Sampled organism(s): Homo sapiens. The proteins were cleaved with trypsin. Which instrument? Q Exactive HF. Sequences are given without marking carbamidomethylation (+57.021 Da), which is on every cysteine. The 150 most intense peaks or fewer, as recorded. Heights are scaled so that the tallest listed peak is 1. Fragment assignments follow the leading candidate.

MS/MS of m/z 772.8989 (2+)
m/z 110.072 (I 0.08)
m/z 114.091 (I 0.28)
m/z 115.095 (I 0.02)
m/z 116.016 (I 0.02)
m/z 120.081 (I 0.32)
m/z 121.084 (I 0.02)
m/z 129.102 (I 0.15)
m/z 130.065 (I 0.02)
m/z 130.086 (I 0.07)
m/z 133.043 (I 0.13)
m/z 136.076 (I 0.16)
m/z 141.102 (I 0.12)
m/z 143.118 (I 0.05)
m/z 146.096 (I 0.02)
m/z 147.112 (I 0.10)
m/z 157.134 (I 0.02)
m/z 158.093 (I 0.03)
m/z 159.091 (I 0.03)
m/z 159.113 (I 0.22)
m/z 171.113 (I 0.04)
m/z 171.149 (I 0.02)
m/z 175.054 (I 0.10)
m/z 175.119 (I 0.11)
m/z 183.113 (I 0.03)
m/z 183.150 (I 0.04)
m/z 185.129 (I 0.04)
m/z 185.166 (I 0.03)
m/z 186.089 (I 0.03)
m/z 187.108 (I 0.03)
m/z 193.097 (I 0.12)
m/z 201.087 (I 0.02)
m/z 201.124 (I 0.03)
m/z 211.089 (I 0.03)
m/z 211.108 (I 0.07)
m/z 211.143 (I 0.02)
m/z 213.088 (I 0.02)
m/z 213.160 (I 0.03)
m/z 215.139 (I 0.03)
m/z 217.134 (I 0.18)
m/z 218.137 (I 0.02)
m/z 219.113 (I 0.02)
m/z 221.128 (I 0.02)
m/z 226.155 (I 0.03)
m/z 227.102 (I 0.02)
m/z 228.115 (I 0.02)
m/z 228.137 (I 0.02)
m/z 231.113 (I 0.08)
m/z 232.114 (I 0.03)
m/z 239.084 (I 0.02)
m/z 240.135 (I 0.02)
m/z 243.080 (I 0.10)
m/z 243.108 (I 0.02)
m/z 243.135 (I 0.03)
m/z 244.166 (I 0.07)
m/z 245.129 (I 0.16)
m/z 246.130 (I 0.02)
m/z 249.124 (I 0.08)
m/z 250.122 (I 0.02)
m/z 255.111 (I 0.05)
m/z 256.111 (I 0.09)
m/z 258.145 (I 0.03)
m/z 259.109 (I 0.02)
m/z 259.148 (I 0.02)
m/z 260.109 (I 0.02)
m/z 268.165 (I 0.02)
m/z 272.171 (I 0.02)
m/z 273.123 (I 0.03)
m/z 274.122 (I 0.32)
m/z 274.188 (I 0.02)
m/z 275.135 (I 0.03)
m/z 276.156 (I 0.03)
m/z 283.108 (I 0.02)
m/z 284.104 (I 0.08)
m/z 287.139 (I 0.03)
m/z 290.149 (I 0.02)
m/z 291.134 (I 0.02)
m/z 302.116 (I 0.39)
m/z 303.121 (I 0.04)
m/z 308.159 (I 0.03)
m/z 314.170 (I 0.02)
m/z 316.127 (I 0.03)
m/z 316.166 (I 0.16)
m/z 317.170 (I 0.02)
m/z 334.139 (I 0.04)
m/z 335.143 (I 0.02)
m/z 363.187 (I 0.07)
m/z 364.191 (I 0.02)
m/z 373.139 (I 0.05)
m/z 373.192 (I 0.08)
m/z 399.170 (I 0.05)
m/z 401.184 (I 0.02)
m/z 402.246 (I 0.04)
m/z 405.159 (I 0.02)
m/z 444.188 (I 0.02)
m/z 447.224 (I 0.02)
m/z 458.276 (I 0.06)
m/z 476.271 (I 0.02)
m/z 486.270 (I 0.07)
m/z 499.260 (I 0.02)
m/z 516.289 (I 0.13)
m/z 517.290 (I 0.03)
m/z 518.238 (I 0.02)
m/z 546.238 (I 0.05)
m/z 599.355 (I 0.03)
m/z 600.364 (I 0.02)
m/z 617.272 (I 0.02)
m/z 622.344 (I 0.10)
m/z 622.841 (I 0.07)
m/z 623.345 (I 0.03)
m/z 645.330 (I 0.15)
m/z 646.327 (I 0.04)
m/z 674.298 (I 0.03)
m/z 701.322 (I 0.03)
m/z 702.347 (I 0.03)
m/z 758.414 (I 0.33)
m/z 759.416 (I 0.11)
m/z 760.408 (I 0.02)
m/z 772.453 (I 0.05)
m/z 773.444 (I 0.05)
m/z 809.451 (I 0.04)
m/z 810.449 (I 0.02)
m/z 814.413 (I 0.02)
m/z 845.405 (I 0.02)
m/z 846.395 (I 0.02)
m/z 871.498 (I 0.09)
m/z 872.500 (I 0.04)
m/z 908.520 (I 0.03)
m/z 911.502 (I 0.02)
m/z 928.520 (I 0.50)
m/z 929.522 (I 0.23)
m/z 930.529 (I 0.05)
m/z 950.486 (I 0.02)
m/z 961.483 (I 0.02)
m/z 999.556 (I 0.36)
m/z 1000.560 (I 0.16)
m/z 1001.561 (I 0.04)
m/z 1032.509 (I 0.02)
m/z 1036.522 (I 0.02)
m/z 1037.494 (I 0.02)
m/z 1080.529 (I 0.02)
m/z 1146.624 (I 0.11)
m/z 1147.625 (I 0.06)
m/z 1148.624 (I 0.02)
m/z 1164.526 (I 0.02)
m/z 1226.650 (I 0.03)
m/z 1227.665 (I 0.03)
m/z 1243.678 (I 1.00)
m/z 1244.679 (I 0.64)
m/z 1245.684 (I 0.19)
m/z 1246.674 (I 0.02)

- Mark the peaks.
  y1	175.119
y2	274.188
y4	402.246
y5	516.289
y6	645.330
y7	758.414
y8	871.498
y9	928.520
y10	999.556
y11	1146.624
y12	1243.678
y12²⁺	622.344
b2	302.116
b3	399.170
b4	546.238
b5	617.272
b6	674.298
y1-NH3	158.093
y5-NH3	499.260
y9-NH3	911.502
y12-NH3	1226.650
b2-H2O	284.104
a1	114.091
a2	274.122
internal GI-CO	143.118
internal GI	171.113
internal LE-CO	215.139
internal PF-CO	217.134
internal FA	219.113
internal NGA	243.108
internal LE	243.135
internal PF	245.129
internal PFA	316.166
internal CPF	405.159
internal PFAGI	486.270
internal PFAGIL	599.355
imm(F)	120.081
imm(C(cam))	133.043
a1+i	115.095
imm(F)+i	121.084
internal PF-CO+i	218.137
internal PF+i	246.130
b2+i	303.121
internal PFA+i	317.170
y5+i	517.290
internal PFAGIL+i	600.364
y12²⁺+i	622.841
y12²⁺+2i	623.345
y7+i	759.416
y8+i	872.500
y9+i	929.522
y9+2i	930.529
y10+i	1000.560
y10+2i	1001.561
y11+i	1147.625
y11+2i	1148.624
y12+i	1244.679
y12+2i	1245.684

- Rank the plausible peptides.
  (+42.01)-VCPFAGILENGAVR
Match confidence: 85%
Alternatives: anything else (15%)

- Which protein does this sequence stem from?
  Beta-2-glycoprotein 1 (APOH, P02749), residues 83 to 96.

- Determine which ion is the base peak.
  The ion y12 gives the peak at m/z 1243.678; it corresponds to the last 12 residues (PFAGILENGAVR), charge 1+.